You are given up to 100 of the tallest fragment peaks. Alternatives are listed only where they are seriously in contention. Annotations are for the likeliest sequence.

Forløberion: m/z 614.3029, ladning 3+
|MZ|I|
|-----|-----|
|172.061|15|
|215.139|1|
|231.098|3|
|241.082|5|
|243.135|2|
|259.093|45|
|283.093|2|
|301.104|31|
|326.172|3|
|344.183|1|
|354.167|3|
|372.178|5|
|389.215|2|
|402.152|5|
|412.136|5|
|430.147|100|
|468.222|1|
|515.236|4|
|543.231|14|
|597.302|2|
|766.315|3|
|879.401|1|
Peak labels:
| m/z | ion |
|---|---|
| 766.315 | y7 |
| 879.401 | y8 +L |
Assignment: FNPIETFLLGSC(+71.04)ASDR
Estimated confidence: 0.35
Close rivals: n/a
Neutral mass: 1839.887 Da

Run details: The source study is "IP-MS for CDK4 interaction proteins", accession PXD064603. The analysed material came from Homo sapiens. Sample conditions: strain: HEK-293T; material: cells; genotype: Flag empty vector; treatment: anti-Flag immunoprecipitation; time: 48 h after transfection; extract: Flag M2-agarose pull-down, SDS-PAGE. enzyme=trypsin. Acquired on Orbitrap Fusion Lumos with HCD.